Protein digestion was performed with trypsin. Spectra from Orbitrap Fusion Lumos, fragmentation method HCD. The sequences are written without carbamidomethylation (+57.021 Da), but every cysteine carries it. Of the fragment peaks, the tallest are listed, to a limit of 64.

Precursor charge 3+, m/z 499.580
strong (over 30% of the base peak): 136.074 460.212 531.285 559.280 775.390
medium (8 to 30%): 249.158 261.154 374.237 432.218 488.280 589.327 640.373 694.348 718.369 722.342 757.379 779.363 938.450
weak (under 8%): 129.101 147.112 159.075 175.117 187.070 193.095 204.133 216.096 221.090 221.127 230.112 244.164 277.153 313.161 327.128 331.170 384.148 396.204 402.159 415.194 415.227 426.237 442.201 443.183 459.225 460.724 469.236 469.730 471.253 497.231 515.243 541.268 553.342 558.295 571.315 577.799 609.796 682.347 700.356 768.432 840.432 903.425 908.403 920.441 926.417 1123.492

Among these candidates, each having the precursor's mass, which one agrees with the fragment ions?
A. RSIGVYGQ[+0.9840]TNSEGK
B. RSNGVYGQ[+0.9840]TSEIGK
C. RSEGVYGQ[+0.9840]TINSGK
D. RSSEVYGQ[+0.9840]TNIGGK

RSSEVYGQ[+0.9840]TNIGGK (D). Matched b and y fragment ions: 2 for A, 2 for B, 2 for C and 17 for D.

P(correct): 0.99
Fragment matches: 460.212 = b4, 559.280 = b5, 136.074 = immonium Y, 775.390 = y8, 531.285 = a5, 261.154 = y3, 589.327 = y6, 757.379 = y8-H2O, 432.218 = a4, 938.450 = y9, 374.237 = y4, 694.348 = a6, 722.342 = b6, 779.363 = b7, 488.280 = y5, 718.369 = y7, 129.101 = y1-H2O, 331.170 = b3, 700.356 = y7-H2O, 920.441 = y9-H2O, 187.070 = internal GQ[+0.9840], 204.133 = y2, 221.090 = internal YG, 541.268 = b5-H2O, 216.096 = internal TN, 147.112 = y1, 402.159 = internal GQ[+0.9840]TN, 471.253 = y5-NH3, 443.183 = b4-NH3, 1123.492 = b10, 159.075 = internal GQ[+0.9840]-CO, 571.315 = y6-H2O, 193.095 = internal YG-CO, 908.403 = b8, 442.201 = b4-H2O, 469.730 = y9++, 460.724 = y9-H2O++, 313.161 = b3-H2O